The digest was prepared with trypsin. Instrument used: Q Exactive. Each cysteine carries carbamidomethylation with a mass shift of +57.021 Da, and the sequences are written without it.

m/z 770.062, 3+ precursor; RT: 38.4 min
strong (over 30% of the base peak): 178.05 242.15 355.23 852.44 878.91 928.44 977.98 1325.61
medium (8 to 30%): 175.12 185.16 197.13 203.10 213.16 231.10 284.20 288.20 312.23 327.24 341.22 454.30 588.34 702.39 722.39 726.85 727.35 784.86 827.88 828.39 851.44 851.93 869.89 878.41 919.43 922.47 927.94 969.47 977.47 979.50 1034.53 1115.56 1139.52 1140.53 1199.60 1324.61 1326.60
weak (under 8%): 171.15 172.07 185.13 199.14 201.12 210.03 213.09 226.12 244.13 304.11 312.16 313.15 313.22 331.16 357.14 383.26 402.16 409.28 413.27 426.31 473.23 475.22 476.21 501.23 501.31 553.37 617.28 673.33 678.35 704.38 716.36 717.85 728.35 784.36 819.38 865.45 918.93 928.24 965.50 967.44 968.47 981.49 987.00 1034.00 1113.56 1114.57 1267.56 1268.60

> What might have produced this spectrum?
AAVLVVTSDKGQCGGYNSNVLR
Estimated probability: 0.99

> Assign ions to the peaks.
{"y1": 175.12, "b3": 242.15, "internal AVL": 284.20, "y2": 288.20, "internal VLV": 312.23, "a4": 327.24, "internal SDK": 331.16, "b4": 355.23, "internal AVLV": 383.26, "internal LVVT": 413.27, "b5": 454.30, "y4": 501.31, "b6": 553.37, "y5": 588.34, "y6": 702.39, "y13-H2O(2+)": 717.85, "y13(2+)": 726.85, "y13(2+)+i": 727.35, "y14(2+)": 784.36, "y15-NH3(2+)": 819.38, "y15(2+)": 827.88, "y7": 865.45, "y16-NH3(2+)": 869.89, "y16(2+)": 878.41, "y16(2+)+i": 878.91, "y17-H2O(2+)": 918.93, "y17-NH3(2+)": 919.43, "y8": 922.47, "y17(2+)": 927.94, "y18-H2O(2+)": 968.47, "y18(2+)": 977.47, "y9": 979.50, "y19(2+)": 1034.00, "y10": 1139.52, "y10+i": 1140.53, "y12": 1324.61, "y12+i": 1325.61}

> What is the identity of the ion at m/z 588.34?
Peak m/z 588.34 -> y5: the last 5 residues (SNVLR), charge 1+.

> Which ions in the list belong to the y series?
y1, y2, y4, y5, y6, y7, y8, y9, y10, y12, y13, y14, y15, y16, y17, y18 and y19.

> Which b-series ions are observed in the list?
b3, b4, b5 and b6.